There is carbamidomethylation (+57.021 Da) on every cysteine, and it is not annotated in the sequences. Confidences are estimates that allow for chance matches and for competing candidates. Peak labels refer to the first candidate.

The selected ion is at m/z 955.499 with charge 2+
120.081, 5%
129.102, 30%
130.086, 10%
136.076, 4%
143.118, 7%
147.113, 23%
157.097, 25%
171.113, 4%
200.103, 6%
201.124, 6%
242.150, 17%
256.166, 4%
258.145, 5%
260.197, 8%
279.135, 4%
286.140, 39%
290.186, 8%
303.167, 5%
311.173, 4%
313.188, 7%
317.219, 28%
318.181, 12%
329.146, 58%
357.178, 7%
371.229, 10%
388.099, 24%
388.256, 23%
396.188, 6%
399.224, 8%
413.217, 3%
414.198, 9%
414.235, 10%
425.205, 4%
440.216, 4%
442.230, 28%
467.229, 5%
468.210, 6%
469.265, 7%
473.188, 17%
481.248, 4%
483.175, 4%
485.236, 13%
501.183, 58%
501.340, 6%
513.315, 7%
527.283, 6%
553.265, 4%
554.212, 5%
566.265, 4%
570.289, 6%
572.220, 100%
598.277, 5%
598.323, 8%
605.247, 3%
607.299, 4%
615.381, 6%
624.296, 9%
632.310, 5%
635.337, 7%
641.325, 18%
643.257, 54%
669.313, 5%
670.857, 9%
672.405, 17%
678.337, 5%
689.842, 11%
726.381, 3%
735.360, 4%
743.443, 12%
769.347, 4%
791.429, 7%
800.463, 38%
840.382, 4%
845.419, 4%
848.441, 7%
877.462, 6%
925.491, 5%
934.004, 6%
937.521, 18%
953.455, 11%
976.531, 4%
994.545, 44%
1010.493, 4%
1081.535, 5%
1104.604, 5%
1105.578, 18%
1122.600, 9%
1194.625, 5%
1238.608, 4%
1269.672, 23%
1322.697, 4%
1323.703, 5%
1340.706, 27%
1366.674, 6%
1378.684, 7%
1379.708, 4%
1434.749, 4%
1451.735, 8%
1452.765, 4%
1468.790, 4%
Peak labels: {"147.11": "y1+", "260.20": "y2+", "317.22": "y3+", "388.26": "y4+", "501.34": "y5+", "615.38": "y6+", "672.41": "y7+", "743.44": "y8+", "800.46": "y9+", "937.52": "y10+", "469.27": "y10++", "994.55": "y11+", "1122.60": "y12+", "1269.67": "y13+", "635.34": "y13++", "1340.71": "y14+", "670.86": "y14++", "791.43": "y16++", "877.46": "y18++", "157.10": "b1+", "329.15": "b3+", "442.23": "b4+", "570.29": "b5+", "641.33": "b6+", "130.09": "y1-NH3+", "371.23": "y4-NH3+", "1105.58": "y12-NH3+", "1451.74": "y15-NH3+", "726.38": "y15-NH3++", "553.27": "b5-NH3+", "624.30": "b6-NH3+", "129.10": "a1+", "414.24": "a4+", "143.12": "int(GL-CO)", "171.11": "int(GL)", "200.10": "int(QA)", "242.15": "int(LQ)", "286.14": "int(GDL)", "313.19": "int(LQA)", "357.18": "int(DLQ)", "414.20": "int(GDLQ)", "120.08": "immonium F"}
Top hit: (+43.01)-IGDLQAFQGHGAGNLAGLK (99%)
Modifications: carbamylation on the N-terminus
Elemental formula: C83H132N26O26
Calculated monoisotopic mass: 1908.9806 Da
Matched intensity: 55%
Bond coverage: 17 of 18
Protein: Amino acid transporter heavy chain SLC3A2 (SLC3A2, P08195)
Position in protein: 227-245
Protein's organism: Homo sapiens
Order taken from the database: G2-D3

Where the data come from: The analysed material came from Homo sapiens. The sample: clinical group: histologically normal; time: adult; material: monocytes; extract: basic reversed-phase peptide fractionation; method: basic reversed-phase fractionation, LTQ Orbitrap Elite; fraction: 20. Peptides were produced with trypsin as the protease. Frag. method: HCD.